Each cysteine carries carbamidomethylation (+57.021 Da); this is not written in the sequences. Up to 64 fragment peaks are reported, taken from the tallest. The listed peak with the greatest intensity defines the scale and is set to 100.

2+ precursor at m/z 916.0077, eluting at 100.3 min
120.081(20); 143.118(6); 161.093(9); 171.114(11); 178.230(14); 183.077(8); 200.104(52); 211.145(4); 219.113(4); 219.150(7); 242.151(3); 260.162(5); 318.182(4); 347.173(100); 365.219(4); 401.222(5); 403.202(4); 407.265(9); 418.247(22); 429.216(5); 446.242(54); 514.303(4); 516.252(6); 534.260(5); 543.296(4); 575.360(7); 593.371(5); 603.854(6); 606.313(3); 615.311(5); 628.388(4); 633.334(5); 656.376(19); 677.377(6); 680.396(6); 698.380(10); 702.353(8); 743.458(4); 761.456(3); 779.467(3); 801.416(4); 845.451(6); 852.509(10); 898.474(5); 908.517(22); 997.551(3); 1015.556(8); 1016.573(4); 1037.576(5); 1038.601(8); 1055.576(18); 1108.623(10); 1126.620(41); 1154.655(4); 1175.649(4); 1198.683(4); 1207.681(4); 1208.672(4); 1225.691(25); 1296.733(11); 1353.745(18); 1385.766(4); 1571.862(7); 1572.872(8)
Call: AQFVPLPVSVSVEFAVAA
How sure: 99%
PTMs: none
Mass error: +4.4 ppm
Matched intensity: 60%
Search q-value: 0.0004
Protein match: Alpha-2-HS-glycoprotein (AHSG, P12763)
Organism: Bos taurus
Measured neutral mass: 1830.001 Da
Order not fixed by the main ion series: A1-Q2, P7-V8, S9-V10, S11-E13, F14-A15
Assignments:
120.081(20) "immonium F"; 143.118(6) "int. AV-28"; 161.093(9) "y2"; 171.114(11) "int. AV"; 178.230(14) "?"; 183.077(8) "b2-17"; 200.104(52) "b2"; 211.145(4) "int. PL"; 219.113(4) "int. FA"; 219.150(7) "?"; 242.151(3) "y3-18"; 260.162(5) "y3"; 318.182(4) "int. FAV"; 347.173(100) "b3"; 365.219(4) "?"; 401.222(5) "?"; 403.202(4) "?"; 407.265(9) "int. VPLP"; 418.247(22) "a4"; 429.216(5) "b4-17"; 446.242(54) "b4"; 514.303(4) "?"; 516.252(6) "?"; 534.260(5) "?"; 543.296(4) "b5"; 575.360(7) "?"; 593.371(5) "int. PLPVSV"; 603.854(6) "?"; 606.313(3) "?"; 615.311(5) "?"; 628.388(4) "a6"; 633.334(5) "?"; 656.376(19) "b6"; 677.377(6) "?"; 680.396(6) "?"; 698.380(10) "?"; 702.353(8) "?"; 743.458(4) "?"; 761.456(3) "?"; 779.467(3) "?"; 801.416(4) "?"; 845.451(6) "?"; 852.509(10) "b8"; 898.474(5) "?"; 908.517(22) "?"; 997.551(3) "?"; 1015.556(8) "?"; 1016.573(4) "?"; 1037.576(5) "?"; 1038.601(8) "b10"; 1055.576(18) "?"; 1108.623(10) "b11-17"; 1126.620(41) "?"; 1154.655(4) "?"; 1175.649(4) "y12"; 1198.683(4) "?"; 1207.681(4) "b12-17"; 1208.672(4) "?"; 1225.691(25) "?"; 1296.733(11) "?"; 1353.745(18) "b13"; 1385.766(4) "y14"; 1571.862(7) "b15"; 1572.872(8) "b15 13C"

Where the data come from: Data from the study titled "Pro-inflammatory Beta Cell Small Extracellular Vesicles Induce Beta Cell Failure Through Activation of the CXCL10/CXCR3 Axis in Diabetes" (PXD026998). The sample comes from Mus musculus. The sample: strain: MIN6; material: small extracellular vesicles from beta cells. Protein digestion was performed with trypsin. Instrument: Orbitrap Fusion Lumos (fragmentation by HCD).